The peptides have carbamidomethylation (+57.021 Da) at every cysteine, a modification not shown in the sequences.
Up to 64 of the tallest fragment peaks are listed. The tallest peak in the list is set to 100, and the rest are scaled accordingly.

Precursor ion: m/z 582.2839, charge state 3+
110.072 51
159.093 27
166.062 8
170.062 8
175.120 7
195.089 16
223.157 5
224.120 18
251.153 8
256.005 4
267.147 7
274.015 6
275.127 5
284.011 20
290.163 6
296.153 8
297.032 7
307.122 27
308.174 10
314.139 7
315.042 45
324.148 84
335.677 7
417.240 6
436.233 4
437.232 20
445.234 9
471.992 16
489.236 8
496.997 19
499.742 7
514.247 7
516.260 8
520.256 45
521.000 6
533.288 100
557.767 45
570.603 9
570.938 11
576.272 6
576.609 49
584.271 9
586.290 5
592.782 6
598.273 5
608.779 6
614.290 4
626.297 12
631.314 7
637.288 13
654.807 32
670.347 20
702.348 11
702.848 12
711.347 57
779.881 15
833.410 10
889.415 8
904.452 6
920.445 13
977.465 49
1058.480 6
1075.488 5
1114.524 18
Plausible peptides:
* WHLGHHGSYHPNFR - very high
Mods: none
Monoisotopic mass: 1743.8131 Da
Error: +9.6 ppm
Backbone bonds with an ion: 12 of 13
Protein: Arylsulfatase G (ARSG, Q96EG1)
Location: 138-151
Species: Homo sapiens
Order taken from the database: N12-F13
Assignments:
- 110.072: immonium H
- 159.093: immonium W
- 175.120: y1
- 195.089: int(GH)
- 223.157: int(HL-CO)
- 251.153: int(HL)
- 267.147: y4++
- 275.127: int(HH)
- 296.153: a2
- 308.174: int(HLG)
- 324.148: b2
- 335.677: y5++
- 436.233: y3
- 437.232: b3
- 445.234: int(HLGH)
- 489.236: y8++
- 516.260: y4-NH3
- 520.256: y13+++
- 533.288: y4
- 557.767: y9++
- 576.609: precursor-NH3+++
- 626.297: y10++
- 631.314: b5
- 654.807: y11++
- 670.347: y5
- 702.348: y12-H2O++
- 702.848: y12-H2O++ M+1
- 711.347: y12++
- 779.881: y13++
- 833.410: y6
- 920.445: y7
- 977.465: y8
- 1075.488: b9
- 1114.524: y9

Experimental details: The biological source of the sample is Homo sapiens. Proteolysis: trypsin. Note that fragmentation was by HCD.